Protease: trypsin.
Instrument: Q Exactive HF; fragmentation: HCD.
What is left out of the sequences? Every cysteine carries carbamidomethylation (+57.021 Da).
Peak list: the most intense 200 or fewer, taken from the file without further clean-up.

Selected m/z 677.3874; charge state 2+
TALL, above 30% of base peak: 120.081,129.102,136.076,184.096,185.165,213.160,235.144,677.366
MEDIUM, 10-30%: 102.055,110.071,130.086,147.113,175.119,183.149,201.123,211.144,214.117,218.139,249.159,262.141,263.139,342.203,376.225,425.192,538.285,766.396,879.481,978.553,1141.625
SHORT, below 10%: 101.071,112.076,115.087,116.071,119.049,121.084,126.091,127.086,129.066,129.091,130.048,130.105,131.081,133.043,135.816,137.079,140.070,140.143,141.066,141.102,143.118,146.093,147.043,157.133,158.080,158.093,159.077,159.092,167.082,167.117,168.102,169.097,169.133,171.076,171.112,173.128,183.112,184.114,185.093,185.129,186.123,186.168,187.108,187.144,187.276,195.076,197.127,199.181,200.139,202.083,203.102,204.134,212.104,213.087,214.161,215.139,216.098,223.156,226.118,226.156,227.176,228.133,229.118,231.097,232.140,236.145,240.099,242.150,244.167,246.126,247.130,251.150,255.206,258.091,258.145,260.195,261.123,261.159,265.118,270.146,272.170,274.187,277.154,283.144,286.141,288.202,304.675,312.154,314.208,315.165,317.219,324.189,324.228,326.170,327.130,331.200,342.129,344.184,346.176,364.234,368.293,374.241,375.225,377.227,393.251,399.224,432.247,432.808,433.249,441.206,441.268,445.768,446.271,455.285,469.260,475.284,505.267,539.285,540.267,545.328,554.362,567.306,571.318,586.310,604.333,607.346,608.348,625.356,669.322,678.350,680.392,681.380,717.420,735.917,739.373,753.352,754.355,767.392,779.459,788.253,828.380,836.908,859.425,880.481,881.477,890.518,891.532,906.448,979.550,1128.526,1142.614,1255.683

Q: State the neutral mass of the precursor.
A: It is 1352.760 Da, since (m/z − 1.00728) × 2 gives that value.

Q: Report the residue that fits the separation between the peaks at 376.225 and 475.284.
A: Observed difference: 99.059. Matching residue: valine (V). Residue mass: 99.068.

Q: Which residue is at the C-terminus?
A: Lysine, K.

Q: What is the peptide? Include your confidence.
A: VLYVLK[Succinyl]LYDK (confidence 0.99)

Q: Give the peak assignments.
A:
ion	m/z
immonium Y	136.076
a2+	185.165
b2+	213.160
y1-H2O+	129.102
y1+	147.113
b3+	376.225
y6+	879.481
y4+	538.285
y5+	766.396
y1-NH3+	130.086
y2+	262.141
y8+	1141.625
y7+	978.553
internal-VLK[Succinyl]	441.268
y7+ isotope	979.550
a2+ isotope	186.168
internal-LK[Succinyl]L	455.285
y6+ isotope	880.481
b9++	604.333
y8++	571.318
y4+ isotope	539.285
immonium Y isotope	137.079
internal-K[Succinyl]LY	505.267
b3+ isotope	377.227
b2+ isotope	214.161
y6+ 2nd isotope	881.477
y1-H2O+ isotope	130.105
b4+	475.284

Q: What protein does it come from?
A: Acyl carrier protein, mitochondrial (Ndufab1, Q9CR21), residues 83 to 92.

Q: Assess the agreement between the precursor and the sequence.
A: Theory gives m/z 677.3869; the error is then +0.8 ppm.